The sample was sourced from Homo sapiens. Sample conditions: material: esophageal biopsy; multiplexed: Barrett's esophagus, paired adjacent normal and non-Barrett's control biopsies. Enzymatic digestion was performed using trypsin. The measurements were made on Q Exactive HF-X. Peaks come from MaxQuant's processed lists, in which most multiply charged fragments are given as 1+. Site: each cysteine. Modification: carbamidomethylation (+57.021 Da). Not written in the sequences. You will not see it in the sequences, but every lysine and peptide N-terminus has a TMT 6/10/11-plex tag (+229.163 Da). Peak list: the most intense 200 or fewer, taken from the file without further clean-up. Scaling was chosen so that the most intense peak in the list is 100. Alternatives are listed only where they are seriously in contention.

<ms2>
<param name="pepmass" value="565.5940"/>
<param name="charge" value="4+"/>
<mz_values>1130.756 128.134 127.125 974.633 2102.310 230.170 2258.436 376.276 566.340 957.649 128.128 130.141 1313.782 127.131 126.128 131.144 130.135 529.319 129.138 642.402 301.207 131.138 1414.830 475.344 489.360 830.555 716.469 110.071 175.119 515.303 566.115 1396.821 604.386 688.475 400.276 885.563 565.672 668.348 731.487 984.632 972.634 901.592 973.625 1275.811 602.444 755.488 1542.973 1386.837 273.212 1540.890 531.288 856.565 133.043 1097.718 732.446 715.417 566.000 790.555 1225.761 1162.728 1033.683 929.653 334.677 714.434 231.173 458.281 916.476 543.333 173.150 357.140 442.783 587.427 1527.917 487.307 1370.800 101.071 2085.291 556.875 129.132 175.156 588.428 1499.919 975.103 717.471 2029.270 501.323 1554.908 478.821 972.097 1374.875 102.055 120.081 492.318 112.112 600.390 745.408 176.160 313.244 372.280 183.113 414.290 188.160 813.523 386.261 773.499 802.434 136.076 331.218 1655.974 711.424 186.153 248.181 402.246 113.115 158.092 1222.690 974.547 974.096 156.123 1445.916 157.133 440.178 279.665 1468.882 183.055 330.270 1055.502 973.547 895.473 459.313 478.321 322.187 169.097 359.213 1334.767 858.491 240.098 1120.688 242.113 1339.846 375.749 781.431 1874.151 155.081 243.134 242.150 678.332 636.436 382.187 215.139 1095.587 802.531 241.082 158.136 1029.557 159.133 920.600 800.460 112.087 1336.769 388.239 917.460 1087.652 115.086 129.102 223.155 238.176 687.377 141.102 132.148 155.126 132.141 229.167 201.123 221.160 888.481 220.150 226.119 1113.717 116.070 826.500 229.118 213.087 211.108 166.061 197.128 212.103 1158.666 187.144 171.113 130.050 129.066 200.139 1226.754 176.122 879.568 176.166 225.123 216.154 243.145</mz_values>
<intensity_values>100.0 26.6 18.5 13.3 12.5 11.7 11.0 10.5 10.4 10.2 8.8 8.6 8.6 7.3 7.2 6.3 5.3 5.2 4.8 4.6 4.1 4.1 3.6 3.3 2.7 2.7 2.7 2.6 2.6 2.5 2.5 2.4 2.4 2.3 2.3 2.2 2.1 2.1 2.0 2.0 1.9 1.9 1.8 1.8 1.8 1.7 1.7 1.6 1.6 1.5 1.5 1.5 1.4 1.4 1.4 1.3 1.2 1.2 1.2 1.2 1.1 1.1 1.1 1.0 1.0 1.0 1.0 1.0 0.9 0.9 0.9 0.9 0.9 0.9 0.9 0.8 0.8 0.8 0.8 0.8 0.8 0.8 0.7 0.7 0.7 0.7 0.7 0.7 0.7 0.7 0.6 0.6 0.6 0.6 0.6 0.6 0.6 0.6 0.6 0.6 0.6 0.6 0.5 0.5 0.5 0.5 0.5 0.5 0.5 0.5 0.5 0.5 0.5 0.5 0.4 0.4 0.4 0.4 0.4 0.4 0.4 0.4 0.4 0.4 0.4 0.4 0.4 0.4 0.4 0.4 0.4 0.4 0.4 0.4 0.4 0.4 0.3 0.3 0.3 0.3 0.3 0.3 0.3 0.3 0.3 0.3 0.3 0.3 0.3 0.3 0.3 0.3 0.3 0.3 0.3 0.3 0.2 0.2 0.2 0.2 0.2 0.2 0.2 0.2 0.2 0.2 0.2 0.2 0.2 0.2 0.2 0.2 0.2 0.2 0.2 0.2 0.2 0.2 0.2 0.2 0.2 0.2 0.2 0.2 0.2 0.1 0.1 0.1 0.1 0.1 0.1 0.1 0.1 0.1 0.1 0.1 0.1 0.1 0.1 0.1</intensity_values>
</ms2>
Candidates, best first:
  TGVLKPGSDTLQEVK (confident)
Modifications: only the fixed ones; Chemical formula: C92[13C]12H178N21[15N]3O30; Error: +0.6 ppm; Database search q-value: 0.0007; Source protein: Chymase (CMA1, P23946); Protein positions: 152-166; Taxon: Homo sapiens; Residues whose order the peaks leave open: P6-D9
Fragment matches:
reporter 128.134
reporter 127.125
intact tag 230.170
y1+ 376.276
b5+ 957.649
reporter 128.128
reporter 130.141
b9+ 1313.782
reporter 127.131
reporter 126.128
reporter 131.144
reporter 130.135
reporter 129.138
reporter 131.138
b10+ 1414.830
y2+ 475.344
b10-H2O+ 1396.821
y3+ 604.386
a10+ 1386.837
y4+ 732.446
y4-NH3+ 715.417
a5+ 929.653
y4-H2O+ 714.434
intact tag M+1 231.173
b11+ 1527.917
b3+ 487.307
imm. Q 101.071
reporter 129.132
a11+ 1499.919
imm. E 102.055
b4+ 600.390
b1+ 331.218
b12+ 1655.974
a3+ 459.313
b2+ 388.239
y2++ 238.176
reporter M+1 132.148
reporter M+1 132.141